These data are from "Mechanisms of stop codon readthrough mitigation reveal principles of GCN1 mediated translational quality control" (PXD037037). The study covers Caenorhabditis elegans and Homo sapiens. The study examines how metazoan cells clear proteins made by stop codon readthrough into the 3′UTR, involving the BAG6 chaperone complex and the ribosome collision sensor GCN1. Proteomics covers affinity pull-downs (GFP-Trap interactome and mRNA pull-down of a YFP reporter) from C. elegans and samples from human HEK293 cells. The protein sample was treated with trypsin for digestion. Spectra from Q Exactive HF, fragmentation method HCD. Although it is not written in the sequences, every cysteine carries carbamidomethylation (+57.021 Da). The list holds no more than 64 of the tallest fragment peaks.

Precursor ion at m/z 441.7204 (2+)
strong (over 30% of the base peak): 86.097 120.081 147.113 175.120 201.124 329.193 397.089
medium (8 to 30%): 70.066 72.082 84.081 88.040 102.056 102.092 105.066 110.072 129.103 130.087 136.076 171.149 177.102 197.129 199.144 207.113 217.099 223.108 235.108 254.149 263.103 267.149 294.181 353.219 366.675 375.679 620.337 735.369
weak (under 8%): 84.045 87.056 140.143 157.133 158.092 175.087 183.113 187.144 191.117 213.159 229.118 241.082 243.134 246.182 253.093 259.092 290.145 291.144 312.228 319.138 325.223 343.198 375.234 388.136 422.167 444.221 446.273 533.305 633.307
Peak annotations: 175.120 = y1 +R, 375.234 = y3 +SI, 446.273 = y4 +A, 533.305 = y5 +S, 620.337 = y6 +S, 735.369 = y7 +D, 263.103 = b2 +FD, 158.092 = y1-NH3, 235.108 = a2, 86.097 = Imm-L/I, 88.040 = Imm-D, 120.081 = Imm-F
Sequences that fit:
1. FDSSASIR 99%
Calculated mass: 881.4243 Da
Matched intensity: 32%
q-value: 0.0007
Observed mass: 881.426 Da
Stretches of unproven order: S6-I7